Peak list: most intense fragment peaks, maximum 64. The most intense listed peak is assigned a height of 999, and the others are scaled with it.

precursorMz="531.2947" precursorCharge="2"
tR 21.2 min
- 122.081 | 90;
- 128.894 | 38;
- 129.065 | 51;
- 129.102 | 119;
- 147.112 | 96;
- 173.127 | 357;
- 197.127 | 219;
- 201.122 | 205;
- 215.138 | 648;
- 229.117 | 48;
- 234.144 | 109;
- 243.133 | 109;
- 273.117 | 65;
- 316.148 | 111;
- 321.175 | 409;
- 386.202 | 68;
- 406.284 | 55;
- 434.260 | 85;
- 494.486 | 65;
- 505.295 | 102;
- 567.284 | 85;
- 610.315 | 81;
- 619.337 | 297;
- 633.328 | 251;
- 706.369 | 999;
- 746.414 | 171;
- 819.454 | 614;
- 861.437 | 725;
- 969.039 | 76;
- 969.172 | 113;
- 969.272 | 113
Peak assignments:
* 706.369 = y7
* 215.138 = a2
* 819.454 = y8
* 321.175 = y3
* 173.127 = internal LS-CO
* 619.337 = y6
* 201.122 = internal LS
* 129.102 = y1-H2O
* 234.144 = y2
* 243.133 = b2
* 505.295 = y5
* 147.112 = y1
* 434.260 = y4
* 610.315 = b6-H2O
* 386.202 = internal LSNA
* 273.117 = internal SNA
Candidates:
* EILSNAISSK (very strong, 99%)
Modifications: none | Monoisotopic mass: 1060.5764 Da | Error: -1.5 ppm | Cleavages seen: 8 of 9 | Species: Spironucleus salmonicida | Measured neutral mass: 1060.575 Da | Residues the ladder does not order: E1-I2

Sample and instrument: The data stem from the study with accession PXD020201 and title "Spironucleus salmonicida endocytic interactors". Source organism: Spironucleus salmonicida. Recorded for this sample: extract: native anti-HA co-immunoprecipitation eluate. Digestion enzyme: trypsin. MS/MS acquired on Orbitrap Fusion Lumos.